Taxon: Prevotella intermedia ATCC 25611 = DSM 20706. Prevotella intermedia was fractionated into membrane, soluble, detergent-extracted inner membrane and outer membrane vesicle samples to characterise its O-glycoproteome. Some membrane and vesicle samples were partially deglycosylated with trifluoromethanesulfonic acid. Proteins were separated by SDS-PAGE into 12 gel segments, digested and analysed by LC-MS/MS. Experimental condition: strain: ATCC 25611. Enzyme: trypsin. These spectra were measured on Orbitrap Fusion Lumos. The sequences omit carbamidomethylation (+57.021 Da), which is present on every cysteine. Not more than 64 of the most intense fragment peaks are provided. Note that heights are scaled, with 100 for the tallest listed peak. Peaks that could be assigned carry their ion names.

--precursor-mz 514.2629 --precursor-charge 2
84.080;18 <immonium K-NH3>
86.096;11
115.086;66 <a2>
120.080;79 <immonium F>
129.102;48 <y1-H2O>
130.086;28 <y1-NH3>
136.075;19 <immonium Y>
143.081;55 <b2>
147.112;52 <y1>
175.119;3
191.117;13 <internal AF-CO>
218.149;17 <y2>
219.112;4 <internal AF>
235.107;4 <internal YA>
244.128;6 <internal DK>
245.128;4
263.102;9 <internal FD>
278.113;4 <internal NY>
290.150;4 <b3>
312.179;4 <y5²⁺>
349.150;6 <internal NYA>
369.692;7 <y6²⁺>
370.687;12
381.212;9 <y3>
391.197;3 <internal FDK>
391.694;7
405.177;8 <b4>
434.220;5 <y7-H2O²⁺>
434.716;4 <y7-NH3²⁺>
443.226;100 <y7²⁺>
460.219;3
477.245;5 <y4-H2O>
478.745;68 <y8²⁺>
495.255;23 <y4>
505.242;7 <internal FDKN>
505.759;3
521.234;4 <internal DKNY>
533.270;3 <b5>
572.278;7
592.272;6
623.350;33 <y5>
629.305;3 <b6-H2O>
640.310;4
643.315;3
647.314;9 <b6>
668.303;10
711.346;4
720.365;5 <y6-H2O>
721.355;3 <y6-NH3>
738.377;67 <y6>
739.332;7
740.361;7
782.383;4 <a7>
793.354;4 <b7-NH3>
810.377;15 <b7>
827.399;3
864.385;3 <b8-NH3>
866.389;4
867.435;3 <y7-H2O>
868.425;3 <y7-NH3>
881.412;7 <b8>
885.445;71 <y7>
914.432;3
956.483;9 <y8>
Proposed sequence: AAFDKNYAK
Estimated probability: 99%
PTMs: none | Precursor mass error: -2.1 ppm | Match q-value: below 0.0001 | Observed mass: 1026.511 Da